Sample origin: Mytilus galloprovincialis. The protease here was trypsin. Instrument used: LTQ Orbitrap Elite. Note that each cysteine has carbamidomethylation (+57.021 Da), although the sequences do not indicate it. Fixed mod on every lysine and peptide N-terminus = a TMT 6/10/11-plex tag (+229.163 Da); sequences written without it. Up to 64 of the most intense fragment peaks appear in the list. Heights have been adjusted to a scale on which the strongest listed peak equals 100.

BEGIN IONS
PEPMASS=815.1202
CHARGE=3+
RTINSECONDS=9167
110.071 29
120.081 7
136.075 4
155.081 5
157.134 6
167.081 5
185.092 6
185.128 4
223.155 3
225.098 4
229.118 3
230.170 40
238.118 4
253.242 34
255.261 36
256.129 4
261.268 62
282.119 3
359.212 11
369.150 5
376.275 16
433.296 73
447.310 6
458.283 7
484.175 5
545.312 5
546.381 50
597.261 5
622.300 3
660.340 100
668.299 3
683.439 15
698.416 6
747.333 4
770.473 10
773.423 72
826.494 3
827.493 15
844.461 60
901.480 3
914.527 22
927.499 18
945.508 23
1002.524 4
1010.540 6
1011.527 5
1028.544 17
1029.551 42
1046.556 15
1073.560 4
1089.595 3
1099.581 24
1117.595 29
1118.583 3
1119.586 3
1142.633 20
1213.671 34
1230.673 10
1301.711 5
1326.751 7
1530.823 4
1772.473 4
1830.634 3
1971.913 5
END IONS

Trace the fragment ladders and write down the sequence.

Precursor m/z 815.1202, charge 3+, neutral mass 2442.339 Da.

Beginning at water plus a proton (19.018), read the y ions from the C-terminus:
y1 376.275: +357.257 = K(+229.16)
y2 433.296: +57.021 = G
y3 546.381: +113.085 = L/I
y4 683.439: +137.058 = H
y5 770.473: +87.034 = S
y6 827.493: +57.020 = G
y7 914.527: +87.034 = S
y8 1029.551: +115.024 = D
y9 1142.633: +113.082 = L/I
y10 1213.671: +71.038 = A
y11 1326.751: +113.080 = L/I
Gap between the last y ion and the whole peptide (MH+): 1116.60 = an unread stretch

From a start of one proton (1.007), the b ions read from the N-terminal end:
b1 359.212: +358.205 = E with the terminal +229.16
b2 458.283: +99.071 = V
b3 545.312: +87.029 = S
b4 660.340: +115.028 = D
b5 773.423: +113.083 = L/I
b6 844.461: +71.038 = A
b7 945.508: +101.047 = T
b8 1046.556: +101.048 = T
b9 1117.595: +71.039 = A
b10 1230.673: +113.078 = L/I
b11 1301.711: +71.038 = A

It matches EVSDIATTAIALDSGSHIGK, which is 2442.337 Da by calculation. The mass differences alone cannot distinguish L from I.

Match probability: 99%
Matched peaks:
* 660.340 = b(4)
* 433.296 = y(2)
* 773.423 = b(5)
* 844.461 = b(6)
* 546.381 = y(3)
* 1029.551 = y(8)
* 230.170 = whole tag
* 1213.671 = y(10)
* 110.071 = Imm-H
* 1117.595 = b(9)
* 1099.581 = b(9)-18
* 945.508 = b(7)
* 914.527 = y(7)
* 1142.633 = y(9)
* 927.499 = b(7)-18
* 1028.544 = b(8)-18
* 376.275 = y(1)
* 827.493 = y(6)
* 1046.556 = b(8)
* 683.439 = y(4)
* 359.212 = b(1)
* 1230.673 = b(10)
* 770.473 = y(5)
* 458.283 = b(2)
* 1326.751 = y(11)
* 157.134 = int. IA-28
* 545.312 = b(3)
* 369.150 = int. SGSH
* 1301.711 = b(11)
* 185.128 = int. IA
* 225.098 = int. SH
* 282.119 = int. GSH
* 1089.595 = a(9)
* 229.118 = int. DI